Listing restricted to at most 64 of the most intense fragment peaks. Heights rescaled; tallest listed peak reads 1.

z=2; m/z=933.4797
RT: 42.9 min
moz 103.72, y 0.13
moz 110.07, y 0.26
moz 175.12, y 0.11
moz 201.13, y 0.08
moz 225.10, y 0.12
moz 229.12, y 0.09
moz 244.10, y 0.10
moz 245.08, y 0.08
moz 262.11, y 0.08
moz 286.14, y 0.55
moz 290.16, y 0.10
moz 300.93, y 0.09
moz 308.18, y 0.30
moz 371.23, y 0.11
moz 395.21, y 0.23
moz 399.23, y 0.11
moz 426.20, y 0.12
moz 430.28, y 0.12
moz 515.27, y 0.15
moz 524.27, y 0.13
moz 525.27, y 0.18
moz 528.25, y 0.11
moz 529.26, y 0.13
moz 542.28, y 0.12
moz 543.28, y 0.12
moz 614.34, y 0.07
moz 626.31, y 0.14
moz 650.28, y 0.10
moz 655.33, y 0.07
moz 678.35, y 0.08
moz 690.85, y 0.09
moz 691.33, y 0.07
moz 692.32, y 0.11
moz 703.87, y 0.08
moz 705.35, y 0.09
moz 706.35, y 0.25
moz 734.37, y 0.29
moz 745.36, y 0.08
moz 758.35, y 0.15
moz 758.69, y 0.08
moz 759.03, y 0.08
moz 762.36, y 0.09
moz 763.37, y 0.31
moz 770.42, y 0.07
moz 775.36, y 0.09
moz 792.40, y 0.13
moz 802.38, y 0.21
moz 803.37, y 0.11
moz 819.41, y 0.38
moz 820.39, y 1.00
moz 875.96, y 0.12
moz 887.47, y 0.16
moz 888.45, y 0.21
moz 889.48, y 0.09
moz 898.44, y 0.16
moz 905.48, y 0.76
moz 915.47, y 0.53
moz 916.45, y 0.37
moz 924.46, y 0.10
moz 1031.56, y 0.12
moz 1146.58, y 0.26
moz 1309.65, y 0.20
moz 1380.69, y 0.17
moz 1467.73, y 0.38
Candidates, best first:
* DLGISAYDEETNKGVVR (confident, 99%)
Modifications: none | Backbone bonds with an ion: 10 of 16 | Precursor neutral mass: 1864.945 Da | Order not shown by the fragments: E9-K13, G14-V16
Interpreted peaks: 175.12 (y_1), 201.13 (a_2), 229.12 (b_2), 286.14 (b_3), 371.23 (a_4), 399.23 (b_4), 430.28 (y_4), 655.33 (y_11^2+), 690.85 (y_12^2+), 734.37 (y_13^2+), 819.41 (y_15^2+), 875.96 (y_16^2+), 924.46 (p-H2O^2+), 1031.56 (y_9), 1146.58 (y_10), 1309.65 (y_11), 1380.69 (y_12), 1467.73 (y_13)

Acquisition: Sample conditions: material: bacterial cells; medium: meat simulation medium; time: exponential growth phase. The peptides result from digestion with trypsin. Fragmentation: HCD; instrument: Q Exactive HF-X.